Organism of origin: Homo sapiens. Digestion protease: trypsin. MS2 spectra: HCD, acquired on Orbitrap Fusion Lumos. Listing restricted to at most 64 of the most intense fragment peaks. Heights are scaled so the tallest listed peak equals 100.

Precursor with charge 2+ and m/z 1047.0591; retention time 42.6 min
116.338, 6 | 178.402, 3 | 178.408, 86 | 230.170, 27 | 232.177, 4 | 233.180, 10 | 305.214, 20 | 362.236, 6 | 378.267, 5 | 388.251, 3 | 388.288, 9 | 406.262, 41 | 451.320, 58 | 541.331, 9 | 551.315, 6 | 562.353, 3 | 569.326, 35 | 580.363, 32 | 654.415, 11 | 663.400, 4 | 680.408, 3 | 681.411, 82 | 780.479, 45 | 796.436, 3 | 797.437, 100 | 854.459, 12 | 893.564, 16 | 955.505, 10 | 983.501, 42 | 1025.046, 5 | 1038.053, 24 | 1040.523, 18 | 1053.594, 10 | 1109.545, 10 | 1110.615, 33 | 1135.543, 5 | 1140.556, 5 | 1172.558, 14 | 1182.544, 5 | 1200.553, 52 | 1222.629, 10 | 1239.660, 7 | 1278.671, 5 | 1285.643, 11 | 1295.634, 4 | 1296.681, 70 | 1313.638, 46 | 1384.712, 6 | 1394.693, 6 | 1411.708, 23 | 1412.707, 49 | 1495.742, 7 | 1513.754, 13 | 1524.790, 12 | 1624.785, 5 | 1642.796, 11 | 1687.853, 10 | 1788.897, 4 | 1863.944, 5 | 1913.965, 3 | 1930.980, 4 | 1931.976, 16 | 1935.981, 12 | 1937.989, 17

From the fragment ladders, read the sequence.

A precursor at m/z 1047.0591 with charge 2+ means a neutral mass of 2092.104 Da.

y series, read from the C-terminus, starting from water plus a proton (19.018):
y1 451.320: +432.302 = K(+304.21)
y2 580.363: +129.043 = E
y3 681.411: +101.048 = T
y4 780.479: +99.068 = V
y5 893.564: +113.085 = L/I
y6 1053.594: +160.030 = C(+57.02)
y7 1110.615: +57.021 = G
y8 1239.660: +129.045 = E
y9 1296.681: +57.021 = G
y10 1411.708: +115.027 = D
y11 1524.790: +113.082 = L/I
y12 1687.853: +163.063 = Y
Interval from the last y ion to the full peptide (MH+): 405.26 = T with the terminal +304.21

Stepping through the b ions from the N-terminus, beginning from a proton (1.007):
b1 406.262: +405.255 = T with the terminal +304.21
b2 569.326: +163.064 = Y
b4 797.437: +228.111 = a gap that fits D + L/I, or E + V, or M + P (order open)
b5 854.459: +57.022 = G
b6 983.501: +129.042 = E
b7 1040.523: +57.022 = G
b8 1200.553: +160.030 = C(+57.02)
b9 1313.638: +113.085 = L/I
b10 1412.707: +99.069 = V
b11 1513.754: +101.047 = T
b12 1642.796: +129.042 = E
Going from the last b ion to the whole peptide (MH+ minus water): 432.30 = K(+304.21)

The matched peptide reads [TMTpro]-TYLDGEGC[Carbamidomethyl]IVTEK[TMTpro] and has a calculated mass of 2092.101 Da. The mass differences alone cannot distinguish L from I.

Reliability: confident, 99%
Assigned peaks: y1 at 451.320; y2 at 580.363; y3 at 681.411; y4 at 780.479; y5 at 893.564; y6 at 1053.594; y7 at 1110.615; y8 at 1239.660; y9 at 1296.681; y10 at 1411.708; y11 at 1524.790; y12 at 1687.853; b1 at 406.262; b2 at 569.326; b4 at 797.437; b5 at 854.459; b6 at 983.501; b7 at 1040.523; b8 at 1200.553; b9 at 1313.638; b10 at 1412.707; b11 at 1513.754; b12 at 1642.796; y2-H2O at 562.353; y3-H2O at 663.400; y8-NH3 at 1222.629; y9-H2O at 1278.671; b2-H2O at 551.315; b8-H2O at 1182.544; b9-H2O at 1295.634; b10-H2O at 1394.693; b11-H2O at 1495.742; b12-H2O at 1624.785; a1 at 378.267; a2 at 541.331; a3 at 654.415; a6 at 955.505; a8 at 1172.558; a9 at 1285.643; a10 at 1384.712; precursor-H2O++ at 1038.053; whole tag at 305.214